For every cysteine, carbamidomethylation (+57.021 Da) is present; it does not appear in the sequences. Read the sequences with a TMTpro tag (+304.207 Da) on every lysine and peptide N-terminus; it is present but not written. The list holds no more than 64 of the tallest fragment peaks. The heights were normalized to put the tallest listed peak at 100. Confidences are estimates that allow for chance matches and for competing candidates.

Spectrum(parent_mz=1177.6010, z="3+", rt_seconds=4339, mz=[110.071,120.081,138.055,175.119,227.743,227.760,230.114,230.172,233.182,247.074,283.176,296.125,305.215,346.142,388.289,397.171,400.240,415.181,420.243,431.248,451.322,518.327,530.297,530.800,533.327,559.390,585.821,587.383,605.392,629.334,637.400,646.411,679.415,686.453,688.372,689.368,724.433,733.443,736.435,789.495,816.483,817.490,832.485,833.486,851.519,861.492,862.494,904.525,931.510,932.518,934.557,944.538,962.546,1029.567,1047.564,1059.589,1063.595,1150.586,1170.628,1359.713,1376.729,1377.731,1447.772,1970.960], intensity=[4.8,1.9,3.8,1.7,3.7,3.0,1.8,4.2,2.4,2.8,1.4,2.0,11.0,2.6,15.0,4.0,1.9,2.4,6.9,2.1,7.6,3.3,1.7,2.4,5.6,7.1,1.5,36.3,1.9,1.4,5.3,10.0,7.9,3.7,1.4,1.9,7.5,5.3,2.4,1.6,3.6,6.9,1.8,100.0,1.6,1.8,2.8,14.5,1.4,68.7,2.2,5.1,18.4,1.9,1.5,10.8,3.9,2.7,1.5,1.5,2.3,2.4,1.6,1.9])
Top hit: DLLSTQPSETLASSDSFASTQPTHSWK isolated at M+1
Posterior probability: 60%
Other contenders: DLLSTQ[+0.9840]PSETLASSDSFASTQPTHSWK (prob. 15%); DLLSTQPSETLASSDSFASTQ[+0.9840]PTHSWK (prob. 10%)
Explained peaks for the leading candidate: 110.071 (imm(H)), 120.081 (imm(F)), 305.215 (whole tag), 415.181 (int(PSET)), 420.243 (b1), 431.248 (y4++), 451.322 (y1), 530.297 (y6++), 530.800 (y6++ isotope), 533.327 (b2), 585.821 (y7-NH3++), 637.400 (y2), 646.411 (b3), 688.372 (y9++), 724.433 (y3), 733.443 (b4), 816.483 (b5-H2O), 817.490 (b5-H2O isotope), 861.492 (y4), 862.494 (y4 isotope), 934.557 (a6), 944.538 (b6-H2O), 962.546 (b6), 1170.628 (y7-NH3), 1359.713 (b10-NH3), 1376.729 (b10), 1377.731 (b10 isotope)

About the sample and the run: Organism: Homo sapiens. Recorded for this sample: material: cells. Digest: trypsin. The experiment used HCD for fragmentation.